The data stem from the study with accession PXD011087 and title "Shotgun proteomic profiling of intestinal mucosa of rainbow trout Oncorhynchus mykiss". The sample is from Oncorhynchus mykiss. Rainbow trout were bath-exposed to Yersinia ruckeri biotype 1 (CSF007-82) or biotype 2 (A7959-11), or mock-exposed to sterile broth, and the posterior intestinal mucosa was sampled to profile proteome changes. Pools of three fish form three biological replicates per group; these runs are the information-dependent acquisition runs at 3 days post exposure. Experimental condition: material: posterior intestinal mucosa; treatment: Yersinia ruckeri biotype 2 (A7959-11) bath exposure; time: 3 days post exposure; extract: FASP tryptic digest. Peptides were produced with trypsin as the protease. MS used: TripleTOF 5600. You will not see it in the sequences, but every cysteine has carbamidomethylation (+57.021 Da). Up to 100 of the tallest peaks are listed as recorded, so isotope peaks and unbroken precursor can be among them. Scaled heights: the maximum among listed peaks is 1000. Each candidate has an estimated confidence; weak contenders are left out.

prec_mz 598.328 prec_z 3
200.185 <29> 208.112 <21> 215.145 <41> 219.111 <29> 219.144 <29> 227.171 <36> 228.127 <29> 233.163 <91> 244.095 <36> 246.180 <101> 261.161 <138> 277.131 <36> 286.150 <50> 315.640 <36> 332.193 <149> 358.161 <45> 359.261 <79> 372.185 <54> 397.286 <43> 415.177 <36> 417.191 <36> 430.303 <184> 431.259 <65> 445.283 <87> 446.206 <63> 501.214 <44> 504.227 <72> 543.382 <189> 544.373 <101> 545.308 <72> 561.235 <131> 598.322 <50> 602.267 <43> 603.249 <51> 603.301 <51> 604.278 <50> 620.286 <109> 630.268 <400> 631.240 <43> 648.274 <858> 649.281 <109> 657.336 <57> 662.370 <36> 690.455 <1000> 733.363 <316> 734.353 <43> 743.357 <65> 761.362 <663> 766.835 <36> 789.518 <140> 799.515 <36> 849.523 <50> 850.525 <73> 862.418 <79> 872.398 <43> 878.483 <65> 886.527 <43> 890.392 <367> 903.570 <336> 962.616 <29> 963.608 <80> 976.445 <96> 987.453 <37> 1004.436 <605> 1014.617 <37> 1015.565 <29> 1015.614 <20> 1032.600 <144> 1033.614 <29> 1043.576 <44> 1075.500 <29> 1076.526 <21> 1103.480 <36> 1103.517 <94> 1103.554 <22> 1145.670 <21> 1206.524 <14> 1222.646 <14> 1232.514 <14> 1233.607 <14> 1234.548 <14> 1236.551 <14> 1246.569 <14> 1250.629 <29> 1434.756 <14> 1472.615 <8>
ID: REMSGSLENVFLAIVK
Confidence: 0.99
Theoretical neutral mass: 1791.9553 Da | Intensity explained: 74% | Backbone bonds with an ion: 13 of 15 | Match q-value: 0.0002 | Precursor neutral mass: 1791.962 Da | Order not fixed by the main ion series: R1-E2, V15-K16
Annotated peaks: y2 (246.180) | b2 (286.150) | b6-H2O++ (315.640) | internal-FLA (332.193) | y3 (359.261) | b7-H2O++ (372.185) | b3 (417.191) | y4 (430.303) | b4 (504.227) | y5 (543.382) | b5 (561.235) | prec+++ (598.322) | b6-H2O (630.268) | b6-NH3 (631.240) | b6 (648.274) | b6 isotope (649.281) | y6 (690.455) | a7 (733.363) | b7-H2O (743.357) | b7 (761.362) | y7 (789.518) | b8-H2O (872.398) | y8-NH3 (886.527) | b8 (890.392) | y8 (903.570) | a9 (976.445) | b9 (1004.436) | y9-H2O (1014.617) | y9-NH3 (1015.565) | y9-H2O isotope (1015.614) | y9 (1032.600) | b10 (1103.517) | y10 (1145.670)